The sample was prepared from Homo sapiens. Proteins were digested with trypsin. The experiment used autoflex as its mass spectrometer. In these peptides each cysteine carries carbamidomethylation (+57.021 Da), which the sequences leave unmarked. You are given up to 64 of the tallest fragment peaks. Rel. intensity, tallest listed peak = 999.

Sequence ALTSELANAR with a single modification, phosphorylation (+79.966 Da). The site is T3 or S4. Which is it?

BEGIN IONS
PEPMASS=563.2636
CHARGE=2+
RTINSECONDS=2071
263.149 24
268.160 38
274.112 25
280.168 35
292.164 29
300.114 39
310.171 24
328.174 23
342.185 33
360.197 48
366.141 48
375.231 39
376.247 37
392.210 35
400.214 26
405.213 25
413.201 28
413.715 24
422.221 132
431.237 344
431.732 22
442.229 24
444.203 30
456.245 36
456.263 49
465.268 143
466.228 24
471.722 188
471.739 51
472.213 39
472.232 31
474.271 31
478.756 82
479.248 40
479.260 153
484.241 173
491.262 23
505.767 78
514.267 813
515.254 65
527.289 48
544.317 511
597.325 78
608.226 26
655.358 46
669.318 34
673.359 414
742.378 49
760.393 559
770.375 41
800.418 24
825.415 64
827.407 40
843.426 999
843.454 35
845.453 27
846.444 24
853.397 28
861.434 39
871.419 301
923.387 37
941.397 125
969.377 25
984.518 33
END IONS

site: T3 | peptide: ALT[Phospho]SELANAR. Localization to T3 is in line with b3+ at 366.141 and y7+ at 760.393; localization to S4 is not.

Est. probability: 0.99
Identified fragments:
* 328.174 = y6-H2O++
* 342.185 = y3-H2O+
* 360.197 = y3+
* 366.141 = b3+
* 422.221 = y8-H3PO4++
* 431.237 = y4+
* 478.756 = y9-H3PO4++
* 484.241 = b5-H3PO4+
* 527.289 = y5-NH3+
* 544.317 = y5+
* 597.325 = b6-H3PO4+
* 673.359 = y6+
* 742.378 = y7-H2O+
* 760.393 = y7+
* 843.426 = y8-H3PO4+
* 923.387 = y8-H2O+
* 941.397 = y8+